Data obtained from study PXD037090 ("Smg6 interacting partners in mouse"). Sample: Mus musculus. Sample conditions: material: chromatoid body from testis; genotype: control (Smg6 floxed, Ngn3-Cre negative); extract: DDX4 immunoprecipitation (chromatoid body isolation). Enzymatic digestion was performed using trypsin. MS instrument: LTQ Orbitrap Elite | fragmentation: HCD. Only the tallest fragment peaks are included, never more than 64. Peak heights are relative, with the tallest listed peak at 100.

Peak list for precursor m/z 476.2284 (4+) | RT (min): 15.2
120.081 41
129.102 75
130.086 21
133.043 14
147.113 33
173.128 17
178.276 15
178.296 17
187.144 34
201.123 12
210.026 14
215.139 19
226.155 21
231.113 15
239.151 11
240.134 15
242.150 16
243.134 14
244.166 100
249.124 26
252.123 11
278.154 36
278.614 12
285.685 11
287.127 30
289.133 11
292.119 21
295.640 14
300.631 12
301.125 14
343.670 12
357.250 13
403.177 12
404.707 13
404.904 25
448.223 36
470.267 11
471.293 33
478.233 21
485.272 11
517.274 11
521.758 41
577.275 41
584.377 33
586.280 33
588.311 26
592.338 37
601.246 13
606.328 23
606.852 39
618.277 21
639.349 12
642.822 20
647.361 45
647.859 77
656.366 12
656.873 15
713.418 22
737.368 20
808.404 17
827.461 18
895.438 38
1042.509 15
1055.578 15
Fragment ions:
- y1, 147.113
- y2, 278.154
- y4, 478.233
- y5, 606.328
- y6, 737.368
- y7, 808.404
- y7^2+, 404.707
- y8, 895.438
- y8^2+, 448.223
- y9, 1042.509
- y9^2+, 521.758
- y10^2+, 586.280
- y11^2+, 642.822
- b2, 289.133
- b3, 403.177
- y1-18, 129.102
- y1-17, 130.086
- y10-18^2+, 577.275
- b5-17, 601.246
- b5-18^2+, 300.631
- b5-17^2+, 301.125
- a1, 133.043
- immonium F, 120.081
Possible peptides:
1) C[Carbamidomethyl]KNQSLEFSAMKAEMK: 99%
Mods: carbamidomethylation on C1
Molecular formula: C79H132N22O26S3
Error: -0.0 ppm
Intensity explained: 39%
Cleavages seen: 12 of 15
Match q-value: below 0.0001
Observed mass: 1900.884 Da
Order not fixed by the main ion series: C1-K2, Q4-S5, A13-E14
Another precursor seems to contribute: IQKDINELNLPK, charge 3, m/z 475.61; its peaks: b2 242.150, y2 244.166, y3 357.250, y4 471.293, b4 485.272, y5 584.377, y6 713.418, y7 827.461, y9 1055.578